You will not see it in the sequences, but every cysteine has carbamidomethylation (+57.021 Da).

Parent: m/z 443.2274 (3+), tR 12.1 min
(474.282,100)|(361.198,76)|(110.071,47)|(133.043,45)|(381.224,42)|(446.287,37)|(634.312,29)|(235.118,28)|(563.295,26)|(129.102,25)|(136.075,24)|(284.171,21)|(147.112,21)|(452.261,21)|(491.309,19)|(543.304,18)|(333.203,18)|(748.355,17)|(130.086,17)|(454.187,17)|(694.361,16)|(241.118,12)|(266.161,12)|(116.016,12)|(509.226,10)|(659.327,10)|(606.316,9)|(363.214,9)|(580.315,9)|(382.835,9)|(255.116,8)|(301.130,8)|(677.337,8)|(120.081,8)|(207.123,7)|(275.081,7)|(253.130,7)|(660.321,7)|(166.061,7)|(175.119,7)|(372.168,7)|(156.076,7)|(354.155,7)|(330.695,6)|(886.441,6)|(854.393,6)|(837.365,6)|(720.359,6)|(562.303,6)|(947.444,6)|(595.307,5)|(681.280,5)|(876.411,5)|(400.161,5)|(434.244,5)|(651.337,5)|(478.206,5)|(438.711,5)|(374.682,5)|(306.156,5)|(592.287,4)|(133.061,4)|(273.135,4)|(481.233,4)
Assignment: RGFLCNQAPHK
How sure: firm, 99%
Modified residues: only the fixed ones | Mass error: -0.9 ppm | Explained intensity: 73% | Organism: Homo sapiens | Order taken from the database: R1-F3
Identified fragments: H immonium at 110.071, F immonium at 120.081, y1-H2O at 129.102, y1-NH3 at 130.086, C(cam) immonium at 133.043, y1 at 147.112, int PH-CO at 207.123, int PH at 235.118, y2-H2O at 266.161, int CN at 275.081, y2 at 284.171, int APH at 306.156, a3 at 333.203, b3 at 361.198, y3-H2O at 363.214, b6 2+ at 374.682, y3 at 381.224, b7 2+ at 438.711, a4 at 446.287, y4 at 452.261, b4 at 474.282, y5-NH3 at 563.295, y5 at 580.315, a5 at 606.316, b5 at 634.312, y6-NH3 at 677.337, y6 at 694.361, a6 at 720.359, b6 at 748.355, y7-NH3 at 837.365, y7 at 854.393, b7 at 876.411, b8 at 947.444

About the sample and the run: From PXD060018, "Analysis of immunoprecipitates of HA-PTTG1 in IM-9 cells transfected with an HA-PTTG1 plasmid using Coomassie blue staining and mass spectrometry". Sample species: Homo sapiens. Sample conditions: strain: IM-9; material: cells; genotype: overexpression of HA-PTTG1; treatment: anti-HA immunoprecipitation (bait HA-PTTG1); extract: anti-HA agarose immunoprecipitate, SDS-PAGE gel bands. Digestion of the proteins employed trypsin. Mass spectrometer LTQ Orbitrap, fragmentation HCD.